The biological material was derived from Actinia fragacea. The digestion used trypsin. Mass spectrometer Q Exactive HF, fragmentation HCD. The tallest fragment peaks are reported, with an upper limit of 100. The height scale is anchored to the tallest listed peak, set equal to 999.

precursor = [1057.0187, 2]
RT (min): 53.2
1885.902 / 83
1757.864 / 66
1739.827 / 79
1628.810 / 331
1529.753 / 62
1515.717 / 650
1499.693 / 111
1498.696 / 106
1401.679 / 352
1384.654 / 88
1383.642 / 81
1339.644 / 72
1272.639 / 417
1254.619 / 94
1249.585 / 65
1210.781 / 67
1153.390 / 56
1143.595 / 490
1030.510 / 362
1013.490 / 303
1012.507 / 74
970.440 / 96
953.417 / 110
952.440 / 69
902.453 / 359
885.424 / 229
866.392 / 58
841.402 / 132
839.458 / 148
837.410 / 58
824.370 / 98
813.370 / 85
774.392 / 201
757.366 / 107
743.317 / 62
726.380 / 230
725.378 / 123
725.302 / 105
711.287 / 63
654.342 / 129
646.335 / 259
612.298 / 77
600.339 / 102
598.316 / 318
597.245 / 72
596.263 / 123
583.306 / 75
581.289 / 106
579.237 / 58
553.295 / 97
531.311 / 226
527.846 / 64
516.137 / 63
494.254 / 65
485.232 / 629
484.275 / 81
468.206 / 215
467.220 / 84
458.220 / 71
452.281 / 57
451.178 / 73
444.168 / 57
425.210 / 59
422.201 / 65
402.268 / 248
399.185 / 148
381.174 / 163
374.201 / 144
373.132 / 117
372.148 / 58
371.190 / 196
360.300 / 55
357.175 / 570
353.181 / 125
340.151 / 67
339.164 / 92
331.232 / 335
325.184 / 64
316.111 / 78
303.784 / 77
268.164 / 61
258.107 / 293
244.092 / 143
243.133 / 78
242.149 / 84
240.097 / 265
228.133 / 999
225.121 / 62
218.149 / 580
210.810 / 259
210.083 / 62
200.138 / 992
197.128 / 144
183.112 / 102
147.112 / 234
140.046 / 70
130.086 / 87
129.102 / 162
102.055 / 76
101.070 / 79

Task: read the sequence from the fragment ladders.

The uncharged mass of the precursor at m/z 1057.0187 (2+) is 2112.023 Da.

In the y series, reading runs from the C-terminus and begins at water plus a proton (19.018):
y1 147.112: +128.094 = K
y2 218.149: +71.037 = A
y3 331.232: +113.083 = L/I
y4 402.268: +71.036 = A
y5 531.311: +129.043 = E
y6 646.335: +115.024 = D
y7 774.392: +128.057 = Q
y8 902.453: +128.061 = Q
y9 1030.510: +128.057 = Q
y10 1143.595: +113.085 = L/I
y11 1272.639: +129.044 = E
y12 1401.679: +129.040 = E
y13 1515.717: +114.038 = N
y14 1628.810: +113.093 = L/I
y16 1885.902: +257.092 = tentatively C(+57.02) + P, or E + Q, order unknown
Remainder from the last y ion to MH+: 227.13 = tentatively A + R, or L/I + N, or Q + V, order unknown

Series: b; read from: N-terminus; start: a proton (1.007):
b2 228.133: +227.126 = tentatively A + R, or L/I + N, or Q + V, order unknown
b3 357.175: +129.042 = E
b4 485.232: +128.057 = Q
b5 598.316: +113.084 = L/I
b7 841.402: +243.086 = tentatively D + Q, or E + N, or G + W, order unknown
b8 970.440: +129.038 = E
b ion 1339.644: +369.204 = residues left unassigned

Result: (227.126 Da)EQLNEELQQQDEALAK, incomplete where a mass is shown. Read L as L or I.

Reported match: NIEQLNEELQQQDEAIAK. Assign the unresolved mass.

The gap of 227.126 is NI, calculated 227.127.
Its calculated mass is 2112.033 Da, and the precursor gives 2112.023.

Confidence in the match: high
Fragment ions: 101.070 -> immonium Q | 102.055 -> immonium E | 129.102 -> y1-H2O | 130.086 -> y1-NH3 | 147.112 -> y1 | 200.138 -> a2 | 218.149 -> y2 | 225.121 -> IE-H2O internal | 228.133 -> b2 | 240.097 -> EQ-H2O internal | 242.149 -> QL internal | 243.133 -> IE internal | 244.092 -> NE internal | 258.107 -> EQ internal | 316.111 -> DEA internal | 331.232 -> y3 | 339.164 -> b3-H2O | 340.151 -> b3-NH3 | 353.181 -> IEQ-H2O internal | 357.175 -> b3 | 371.190 -> IEQ internal | 372.148 -> QQD internal | 373.132 -> NEE internal | 402.268 -> y4 | 444.168 -> QDEA internal | 467.220 -> b4-H2O | 468.206 -> b4-NH3 | 484.275 -> IEQL internal | 485.232 -> b4 | 531.311 -> y5 | 581.289 -> b5-NH3 | 598.316 -> b5 | 646.335 -> y6 | 757.366 -> y7-NH3 | 774.392 -> y7 | 824.370 -> b7-NH3 | 841.402 -> b7 | 885.424 -> y8-NH3 | 902.453 -> y8 | 952.440 -> b8-H2O | 953.417 -> b8-NH3 | 970.440 -> b8 | 1012.507 -> y9-H2O | 1013.490 -> y9-NH3 | 1030.510 -> y9 | 1143.595 -> y10 | 1254.619 -> y11-H2O | 1272.639 -> y11 | 1339.644 -> b11 | 1384.654 -> y12-NH3 | 1401.679 -> y12 | 1498.696 -> y13-NH3 | 1499.693 -> y13-NH3+i | 1515.717 -> y13 | 1628.810 -> y14 | 1739.827 -> y15-NH3 | 1885.902 -> y16